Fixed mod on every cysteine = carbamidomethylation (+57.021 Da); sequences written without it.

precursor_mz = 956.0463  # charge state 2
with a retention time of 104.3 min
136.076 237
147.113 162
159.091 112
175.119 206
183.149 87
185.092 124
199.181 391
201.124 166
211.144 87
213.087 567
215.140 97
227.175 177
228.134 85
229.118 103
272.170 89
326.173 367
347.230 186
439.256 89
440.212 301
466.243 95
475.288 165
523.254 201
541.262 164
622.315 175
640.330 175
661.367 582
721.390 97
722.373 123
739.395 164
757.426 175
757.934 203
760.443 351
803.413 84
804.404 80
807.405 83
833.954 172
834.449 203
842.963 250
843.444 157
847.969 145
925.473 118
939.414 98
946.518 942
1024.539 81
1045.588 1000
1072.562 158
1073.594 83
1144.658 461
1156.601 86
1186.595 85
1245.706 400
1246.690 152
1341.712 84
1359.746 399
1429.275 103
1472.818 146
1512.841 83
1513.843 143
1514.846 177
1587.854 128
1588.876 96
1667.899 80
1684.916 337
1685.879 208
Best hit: ILPDLNTVVWVWQSLK [secure, 99%]
PTMs: none
Calculated monoisotopic mass: 1910.0666 Da
Explained intensity: 68%
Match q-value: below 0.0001
Protein: Nucleolar pre-ribosomal-associated protein 1 (URB1, O60287)
Species: Homo sapiens
Observed mass: 1910.078 Da
Identified fragments: 147.113 -> y_1; 159.091 -> imm(W); 183.149 -> internal LP-CO; 185.092 -> internal PD-CO; 199.181 -> a_2; 201.124 -> internal TV; 211.144 -> internal LP; 213.087 -> internal PD; 227.175 -> b_2; 228.134 -> internal LN; 229.118 -> internal DL; 326.173 -> internal LPD; 347.230 -> y_3; 439.256 -> b_4; 440.212 -> internal PDLN; 475.288 -> y_4; 541.262 -> internal PDLNT; 640.330 -> internal PDLNTV; 661.367 -> y_5; 760.443 -> y_6; 833.954 -> y_14-H2O++; 834.449 -> y_14-NH3++; 842.963 -> y_14++; 946.518 -> y_7; 1045.588 -> y_8; 1144.658 -> y_9; 1245.706 -> y_10; 1359.746 -> y_11; 1472.818 -> y_12; 1587.854 -> y_13; 1667.899 -> y_14-NH3; 1684.916 -> y_14

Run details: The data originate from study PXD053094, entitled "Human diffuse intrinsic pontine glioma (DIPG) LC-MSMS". Derived from Homo sapiens. Experimental condition: material: anti-Flag immunoprecipitate from whole-cell lysate; extract: Flag affinity pull-down, SDS-PAGE gel bands. Enzyme: trypsin. Mass spectrometer: Q Exactive HF. Fragmentation method: HCD.